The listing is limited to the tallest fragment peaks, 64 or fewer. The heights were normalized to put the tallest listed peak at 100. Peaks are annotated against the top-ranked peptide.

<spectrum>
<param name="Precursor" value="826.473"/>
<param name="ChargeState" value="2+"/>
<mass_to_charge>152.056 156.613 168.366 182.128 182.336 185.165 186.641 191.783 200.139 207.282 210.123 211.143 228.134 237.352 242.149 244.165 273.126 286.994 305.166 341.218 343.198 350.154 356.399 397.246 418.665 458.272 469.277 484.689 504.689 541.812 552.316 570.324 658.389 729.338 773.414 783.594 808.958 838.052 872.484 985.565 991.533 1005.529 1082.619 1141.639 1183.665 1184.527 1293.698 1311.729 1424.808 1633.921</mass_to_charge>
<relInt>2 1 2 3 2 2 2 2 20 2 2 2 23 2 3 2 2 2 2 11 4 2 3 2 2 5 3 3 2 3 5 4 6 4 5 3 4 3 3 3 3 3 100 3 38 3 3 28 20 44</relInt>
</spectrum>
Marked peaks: {"y4+": 458.27, "y6+": 658.39, "y7+": 773.41, "y8+": 872.48, "y9+": 985.57, "y10+": 1082.62, "y10++": 541.81, "y11+": 1183.67, "y12+": 1311.73, "y13+": 1424.81, "b2+": 228.13, "b3+": 341.22, "b4+": 469.28, "b5+": 570.32, "b2-H2O+": 210.12, "b5-H2O+": 552.32, "a2+": 200.14, "int(PL)": 211.14, "int(IQ)": 242.15, "int(IQT)": 343.20, "int(SLPV)": 397.25}
Peptide call: QVIQTPLVDSLPVSR (very high)
Modified residues: none; Chemical formula: C73H126N20O23; Bonds covered: 9 of 14; Organism: Mus musculus; Neutral mass: 1650.931 Da

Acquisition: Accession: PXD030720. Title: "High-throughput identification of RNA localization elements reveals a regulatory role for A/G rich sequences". The sample under study is from Mus musculus. Sample details: material: RNA pull-down eluate from differentiated neuronal cell lysate; extract: desthiobiotinylated RNA affinity purification. Proteolytic enzyme: trypsin. The data come from Q Exactive HF. Note that fragments of known charge are reported as if singly charged.